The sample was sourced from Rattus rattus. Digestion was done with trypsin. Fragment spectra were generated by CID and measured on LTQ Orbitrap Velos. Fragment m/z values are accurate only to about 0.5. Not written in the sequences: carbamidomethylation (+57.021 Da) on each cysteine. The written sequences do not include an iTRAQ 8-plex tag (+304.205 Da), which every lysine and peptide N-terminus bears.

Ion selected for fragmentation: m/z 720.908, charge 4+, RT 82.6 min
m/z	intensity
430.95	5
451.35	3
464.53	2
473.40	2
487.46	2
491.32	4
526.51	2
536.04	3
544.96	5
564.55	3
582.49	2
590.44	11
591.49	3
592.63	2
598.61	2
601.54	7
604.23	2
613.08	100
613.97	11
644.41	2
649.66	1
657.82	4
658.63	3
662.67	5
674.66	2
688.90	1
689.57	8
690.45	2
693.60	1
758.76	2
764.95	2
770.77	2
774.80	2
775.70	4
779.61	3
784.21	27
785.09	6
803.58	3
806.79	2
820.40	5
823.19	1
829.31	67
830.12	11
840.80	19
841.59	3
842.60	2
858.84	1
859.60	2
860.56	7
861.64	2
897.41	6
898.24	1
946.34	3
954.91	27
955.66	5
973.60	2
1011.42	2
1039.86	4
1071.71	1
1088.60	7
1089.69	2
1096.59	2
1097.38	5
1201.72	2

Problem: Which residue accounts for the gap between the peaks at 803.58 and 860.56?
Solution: The spacing comes out at 56.98. That corresponds to glycine (G), residue mass 57.02.

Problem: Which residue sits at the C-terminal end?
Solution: That is arginine (R).

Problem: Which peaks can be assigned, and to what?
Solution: 613.08 = y_10(2+), 784.21 = y_13(2+), 840.80 = y_14(2+), 954.91 = y_16(2+), 1039.86 = y_18(2+), 491.32 = b_2, 590.44 = b_3, 689.57 = b_4, 803.58 = b_5, 860.56 = b_6, 1088.60 = b_8, 1201.72 = b_9, 779.61 = b_12(2+), 829.31 = b_13(2+), 591.49 = b_3 iso1, 690.45 = b_4 iso1, 861.64 = b_6 iso1, 1089.69 = b_8 iso1

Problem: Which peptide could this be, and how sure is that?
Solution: SVVVNGIDLLENVPPRTENELLR
Est. probability: 99%

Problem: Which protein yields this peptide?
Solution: Coronin (Coro2b, F1LMV9, Rattus norvegicus), residues 418 to 440.

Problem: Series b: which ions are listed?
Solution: b2, b3, b4, b5, b6, b8, b9, b12 and b13.